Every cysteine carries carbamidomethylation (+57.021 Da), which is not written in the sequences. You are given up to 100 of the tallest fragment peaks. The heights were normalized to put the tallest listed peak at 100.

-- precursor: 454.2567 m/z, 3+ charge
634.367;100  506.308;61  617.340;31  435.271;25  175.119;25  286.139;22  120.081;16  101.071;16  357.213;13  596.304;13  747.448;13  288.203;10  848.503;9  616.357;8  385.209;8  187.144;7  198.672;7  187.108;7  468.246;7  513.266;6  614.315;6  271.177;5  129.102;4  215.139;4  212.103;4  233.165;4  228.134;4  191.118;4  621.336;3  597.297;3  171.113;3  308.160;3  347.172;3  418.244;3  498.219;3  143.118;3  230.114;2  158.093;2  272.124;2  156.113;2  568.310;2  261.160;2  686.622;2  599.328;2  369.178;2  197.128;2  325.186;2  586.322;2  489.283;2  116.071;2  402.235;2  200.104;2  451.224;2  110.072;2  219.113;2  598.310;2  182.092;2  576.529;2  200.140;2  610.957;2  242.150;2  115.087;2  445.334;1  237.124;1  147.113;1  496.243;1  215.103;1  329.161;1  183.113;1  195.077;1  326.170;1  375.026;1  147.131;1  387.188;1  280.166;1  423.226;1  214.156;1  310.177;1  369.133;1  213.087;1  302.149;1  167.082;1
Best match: LGDVQTLQAFIR 0.99
Precursor mass error: -2.0 ppm
Intensity explained: 84%
Bond coverage: 10 of 11
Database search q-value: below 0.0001
From protein: Spectrin alpha chain (A0A5K4F8H0)
Measured neutral mass: 1359.748 Da
Assignments: y1 (175.119), y2 (288.203), y3 (435.271), y4 (506.308), y5 (634.367), y6 (747.448), y7 (848.503), b2 (171.113), b3 (286.139), b4 (385.209), b5 (513.266), b6 (614.315), y1-NH3 (158.093), y2-NH3 (271.177), y3-NH3 (418.244), y4-NH3 (489.283), y5-NH3 (617.340), b5-NH3 (496.243), b6-H2O (596.304), a2 (143.118), a4 (357.213), a6 (586.322), internal DV-CO (187.108), internal TL-CO (187.144), internal AF-CO (191.118), internal TL-H2O (197.128), internal QA (200.104), internal VQ-CO (200.140), internal QT-H2O (212.103), internal LQ-CO (214.156), internal DV (215.103), internal TL (215.139), internal AF (219.113), internal VQ (228.134), internal QT (230.114), internal FI-CO (233.165), internal LQ (242.150), internal FI (261.160), internal GDV (272.124), internal QAF (347.172), imm Q (101.071), imm F (120.081)

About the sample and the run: The sample was obtained from Schistosoma mansoni. Experimental condition: material: esophageal fragment; time: adult, 45 days after mouse infection. Proteolysis was carried out with trypsin.